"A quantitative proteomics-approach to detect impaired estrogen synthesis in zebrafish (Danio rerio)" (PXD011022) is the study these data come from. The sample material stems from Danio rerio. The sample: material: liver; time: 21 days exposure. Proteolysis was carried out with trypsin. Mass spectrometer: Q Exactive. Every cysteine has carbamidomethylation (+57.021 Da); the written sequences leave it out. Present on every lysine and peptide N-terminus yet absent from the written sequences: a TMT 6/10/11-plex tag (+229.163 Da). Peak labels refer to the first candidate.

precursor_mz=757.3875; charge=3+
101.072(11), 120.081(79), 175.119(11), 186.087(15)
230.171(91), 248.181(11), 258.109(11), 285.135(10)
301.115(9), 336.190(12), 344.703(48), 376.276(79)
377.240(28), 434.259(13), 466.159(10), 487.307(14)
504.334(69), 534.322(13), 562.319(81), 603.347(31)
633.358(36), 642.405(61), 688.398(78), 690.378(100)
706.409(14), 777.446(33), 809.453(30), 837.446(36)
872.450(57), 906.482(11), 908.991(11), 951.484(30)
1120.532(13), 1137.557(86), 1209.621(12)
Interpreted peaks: y(1) +K (376.28), y(2) +Q (504.33), y(3) +W(ox) (706.41), y(4) +A (777.45), y(5) +E (906.48), b(1) +F (377.24), b(2) +G (434.26), b(3) +Q (562.32), b(4) +A (633.36), b(5) +G (690.38), b(6) +F (837.45), b(7) +N (951.48), b(9) +AD (1137.56), y(2)-NH3 (487.31), y(3)-H2O (688.40), b(9)-NH3 (1120.53), a(3) (534.32), a(6) (809.45), GQ internal (186.09), QE internal (258.11), NAD internal (301.12), Imm-Q (101.07), Imm-F (120.08), intact tag (230.17)
Proposed peptide: FGQAGFNADVQEAW(ox)QK
Confidence: strong, 90%
Other contenders: n/a
Calculated monoisotopic mass: 2269.1533 Da | Precursor mass error: -5.6 ppm | Matched intensity: 78% | Backbone bonds with an ion: 13 of 15 | Source protein: Hemoglobin subunit beta-1 (ba1, Q90486) | Residues: 119-134 | Organism: Danio rerio | Precursor neutral mass: 2269.141 Da